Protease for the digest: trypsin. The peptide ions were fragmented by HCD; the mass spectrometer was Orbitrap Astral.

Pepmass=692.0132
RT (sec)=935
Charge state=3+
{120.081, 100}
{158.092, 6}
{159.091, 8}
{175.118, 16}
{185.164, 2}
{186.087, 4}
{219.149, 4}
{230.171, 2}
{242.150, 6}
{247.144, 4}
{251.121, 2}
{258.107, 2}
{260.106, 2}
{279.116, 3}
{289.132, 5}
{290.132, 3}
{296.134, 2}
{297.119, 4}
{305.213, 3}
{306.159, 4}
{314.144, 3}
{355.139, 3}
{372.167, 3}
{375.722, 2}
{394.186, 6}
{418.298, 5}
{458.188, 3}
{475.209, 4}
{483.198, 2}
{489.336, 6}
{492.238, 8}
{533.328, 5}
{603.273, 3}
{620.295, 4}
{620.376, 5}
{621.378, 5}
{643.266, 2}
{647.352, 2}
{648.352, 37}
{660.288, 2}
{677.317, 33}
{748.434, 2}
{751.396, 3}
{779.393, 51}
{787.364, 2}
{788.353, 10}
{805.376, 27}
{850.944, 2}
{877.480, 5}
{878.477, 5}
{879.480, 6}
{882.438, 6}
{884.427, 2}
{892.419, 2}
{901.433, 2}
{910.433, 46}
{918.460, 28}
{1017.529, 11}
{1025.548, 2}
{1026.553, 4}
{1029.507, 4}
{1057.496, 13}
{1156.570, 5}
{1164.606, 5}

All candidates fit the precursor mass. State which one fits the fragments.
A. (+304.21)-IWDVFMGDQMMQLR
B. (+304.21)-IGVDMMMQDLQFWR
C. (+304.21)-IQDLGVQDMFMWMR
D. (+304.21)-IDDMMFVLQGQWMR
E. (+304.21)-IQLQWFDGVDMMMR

The answer is D. Matched b and y ion counts: 2 for A, 2 for B, 4 for C, 16 for D and 3 for E.

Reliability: firm
Identified fragments:
175.118,y1 +R
306.159,y2 +M
492.238,y3 +W
620.295,y4 +Q
677.317,y5 +G
805.376,y6 +Q
918.460,y7 +L
1017.529,y8 +V
1164.606,y9 +F
418.298,b1 +(+304.21)-I
533.328,b2 +D
648.352,b3 +D
779.393,b4 +M
910.433,b5 +M
1057.496,b6 +F
1156.570,b7 +V
158.092,y1-NH3
289.132,y2-NH3
475.209,y3-NH3
603.273,y4-NH3
660.288,y5-NH3
788.353,y6-NH3
901.433,y7-NH3
892.419,b5-H2O
751.396,a4
882.438,a5
1029.507,a6
186.087,QG internal
219.149,FV-CO internal
242.150,LQ internal
247.144,FV internal
251.121,MF-CO internal
279.116,MF internal
314.144,QGQ internal
372.167,GQW internal
120.081,imm(F)
159.091,imm(W)
305.213,intact tag